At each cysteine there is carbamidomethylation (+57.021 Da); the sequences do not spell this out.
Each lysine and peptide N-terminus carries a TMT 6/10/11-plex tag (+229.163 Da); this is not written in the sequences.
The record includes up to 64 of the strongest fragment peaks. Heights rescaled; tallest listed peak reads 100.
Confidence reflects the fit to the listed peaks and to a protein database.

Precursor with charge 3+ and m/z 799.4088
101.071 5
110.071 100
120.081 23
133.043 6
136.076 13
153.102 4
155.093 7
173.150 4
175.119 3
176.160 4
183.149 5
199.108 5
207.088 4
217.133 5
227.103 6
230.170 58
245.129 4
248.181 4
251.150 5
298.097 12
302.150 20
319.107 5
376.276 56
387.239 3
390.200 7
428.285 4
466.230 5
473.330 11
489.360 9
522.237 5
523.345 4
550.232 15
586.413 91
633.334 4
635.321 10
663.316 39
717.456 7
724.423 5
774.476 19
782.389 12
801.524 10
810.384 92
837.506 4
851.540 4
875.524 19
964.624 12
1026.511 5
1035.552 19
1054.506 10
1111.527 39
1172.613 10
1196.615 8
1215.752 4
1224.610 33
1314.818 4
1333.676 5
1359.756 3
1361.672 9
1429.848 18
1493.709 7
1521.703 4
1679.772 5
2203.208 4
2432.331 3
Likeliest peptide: CCLFPFGLHCTGMPIK
Assignment confidence: 99%
Mods: only the fixed ones | Monoisotopic mass: 2395.2079 Da | Precursor mass error: -1.4 ppm | Source protein: Leucine--tRNA ligase, cytoplasmic (LARS1, Q9P2J5) | Precursor neutral mass: 2395.205 Da
Fragment matches: 110.071 [H immonium], 120.081 [F immonium], 133.043 [C(cam) immonium], 217.133 [internal FP-CO], 230.170 [cleaved tag], 245.129 [internal FP], 251.150 [internal LH], 298.097 [internal HC], 302.150 [internal PFG], 319.107 [internal CTG], 376.276 [y1], 390.200 [b1], 489.360 [y2], 522.237 [a2], 550.232 [b2], 586.413 [y3], 635.321 [a3], 663.316 [b3], 717.456 [y4], 774.476 [y5], 782.389 [a4], 810.384 [b4], 875.524 [y6], 1026.511 [a6], 1035.552 [y7], 1054.506 [b6], 1111.527 [b7], 1172.613 [y8], 1196.615 [a8], 1224.610 [b8], 1333.676 [a9], 1361.672 [b9], 1493.709 [a10], 1521.703 [b10], 1679.772 [b12]

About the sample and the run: Derived from Homo sapiens. The sample: material: esophageal biopsy; multiplexed: Barrett's esophagus, paired adjacent normal and non-Barrett's control biopsies. Digestion was done with trypsin. Instrument = Q Exactive HF-X. Where isotope peaks gave a fragment's charge, it was converted to its singly charged m/z.